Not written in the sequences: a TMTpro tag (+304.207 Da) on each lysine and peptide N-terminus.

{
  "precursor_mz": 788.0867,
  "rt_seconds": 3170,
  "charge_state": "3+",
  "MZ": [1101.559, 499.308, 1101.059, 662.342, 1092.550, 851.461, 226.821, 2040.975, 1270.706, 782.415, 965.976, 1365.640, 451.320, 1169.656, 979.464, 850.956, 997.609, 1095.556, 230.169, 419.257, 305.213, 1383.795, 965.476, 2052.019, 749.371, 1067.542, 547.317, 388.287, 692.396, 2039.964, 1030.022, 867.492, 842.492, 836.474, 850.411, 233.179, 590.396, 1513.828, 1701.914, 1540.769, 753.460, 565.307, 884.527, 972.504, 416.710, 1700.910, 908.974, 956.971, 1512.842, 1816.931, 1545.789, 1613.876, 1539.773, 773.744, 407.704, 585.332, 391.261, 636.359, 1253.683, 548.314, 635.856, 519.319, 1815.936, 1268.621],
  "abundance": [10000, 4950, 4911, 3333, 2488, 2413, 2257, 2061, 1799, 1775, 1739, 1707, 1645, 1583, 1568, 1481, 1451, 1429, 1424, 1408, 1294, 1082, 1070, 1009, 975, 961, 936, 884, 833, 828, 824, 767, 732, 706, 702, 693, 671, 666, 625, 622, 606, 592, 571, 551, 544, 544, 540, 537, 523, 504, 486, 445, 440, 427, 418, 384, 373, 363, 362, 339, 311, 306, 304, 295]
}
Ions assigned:
451.320  y1+
884.527  y4+
997.609  y5+
499.308  y5++
1169.656  y7+
585.332  y7++
1270.706  y8+
635.856  y8++
1383.795  y9+
692.396  y9++
1512.842  y10+
1613.876  y11+
1700.910  y12+
850.956  y12++
1815.936  y13+
972.504  y14++
419.257  b1+
547.317  b2+
662.342  b3+
749.371  b4+
979.464  b6+
1092.550  b7+
1365.640  b10+
590.396  y2-NH3+
753.460  y3-NH3+
867.492  y4-NH3+
548.314  y6-NH3++
1253.683  y8-NH3+
391.261  a1+
519.319  a2+
782.415  parent-NH3+++
305.213  intact tag
636.359  y8++ 13C
851.461  y12++ 13C
1701.914  y12+ 13C
1816.931  y13+ 13C
Interpretation: NQDSTELTGDINYRK (almost certain, 99%)
Modifications: only the fixed ones | Calculated mass: 2361.2421 Da | Precursor error: -1.6 ppm | Share of listed intensity explained: 52% | Bonds covered: 11 of 14 | Species: Bdellovibrio bacteriovorus | Order taken from the database: G9-D10, N12-R14

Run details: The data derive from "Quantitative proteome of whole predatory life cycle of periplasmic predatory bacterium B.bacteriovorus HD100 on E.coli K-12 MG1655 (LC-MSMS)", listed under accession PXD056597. The sample is from Bdellovibrio bacteriovorus HD100. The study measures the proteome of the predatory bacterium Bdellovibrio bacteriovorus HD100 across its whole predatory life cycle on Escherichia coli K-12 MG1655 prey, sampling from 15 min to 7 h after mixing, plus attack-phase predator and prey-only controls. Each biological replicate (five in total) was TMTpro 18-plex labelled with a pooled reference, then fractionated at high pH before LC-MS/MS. Sample conditions: strain: HD100 and K-12 MG1655; material: cell pellet; genotype: wild type; medium: Ca/HEPES buffer. Digestion was done with trypsin. Acquisition instrument: Orbitrap Fusion Lumos.